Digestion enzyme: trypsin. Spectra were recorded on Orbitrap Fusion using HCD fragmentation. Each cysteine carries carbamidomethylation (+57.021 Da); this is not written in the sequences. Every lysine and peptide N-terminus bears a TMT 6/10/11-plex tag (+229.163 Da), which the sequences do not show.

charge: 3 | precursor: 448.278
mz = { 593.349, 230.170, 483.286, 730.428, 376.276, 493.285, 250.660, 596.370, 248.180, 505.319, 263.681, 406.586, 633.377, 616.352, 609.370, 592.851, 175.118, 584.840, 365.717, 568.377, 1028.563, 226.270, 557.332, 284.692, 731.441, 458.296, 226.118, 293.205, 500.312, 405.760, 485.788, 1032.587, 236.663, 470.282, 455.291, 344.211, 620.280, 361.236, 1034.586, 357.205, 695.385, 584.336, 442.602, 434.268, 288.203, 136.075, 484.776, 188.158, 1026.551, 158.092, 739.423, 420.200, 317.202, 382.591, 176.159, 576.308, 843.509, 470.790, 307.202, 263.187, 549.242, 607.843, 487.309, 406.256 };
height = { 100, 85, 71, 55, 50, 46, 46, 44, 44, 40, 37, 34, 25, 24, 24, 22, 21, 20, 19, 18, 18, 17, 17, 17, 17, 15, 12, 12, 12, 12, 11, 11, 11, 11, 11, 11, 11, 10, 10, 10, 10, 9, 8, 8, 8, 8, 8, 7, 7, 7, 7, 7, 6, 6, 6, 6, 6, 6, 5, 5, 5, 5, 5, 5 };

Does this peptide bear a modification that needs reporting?
No.

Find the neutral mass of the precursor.
The m/z less the proton mass (1.00728), all multiplied by 3, is 1341.812 Da.

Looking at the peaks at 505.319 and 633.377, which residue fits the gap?
The step is 128.058; glutamine (Q) has residue mass 128.059 and matches it.

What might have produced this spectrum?
NRIPQEK
Probability correct: 0.99

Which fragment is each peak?
376.28 y1 +K, 505.32 y2 +E, 633.38 y3 +Q, 730.43 y4 +P, 365.72 y4²⁺, 843.51 y5 +I, 344.21 b1 +N, 500.31 b2 +R, 250.66 b2²⁺, 307.20 b3²⁺ +I, 487.31 y2-H2O, 616.35 y3-NH3, 357.21 y4-NH3²⁺, 483.29 b2-NH3, 596.37 b3-NH3, 442.60 precursor-NH3³⁺, 230.17 intact tag

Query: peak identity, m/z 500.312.
m/z: 500.312 | Ion: b2 | Description: the first 2 residues (NR), charge 1+

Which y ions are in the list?
y1, y2, y3, y4 and y5.

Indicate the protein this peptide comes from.
Nuclear speckle splicing regulatory protein 1 (NSRP1, Q9H0G5), residues 225 to 231.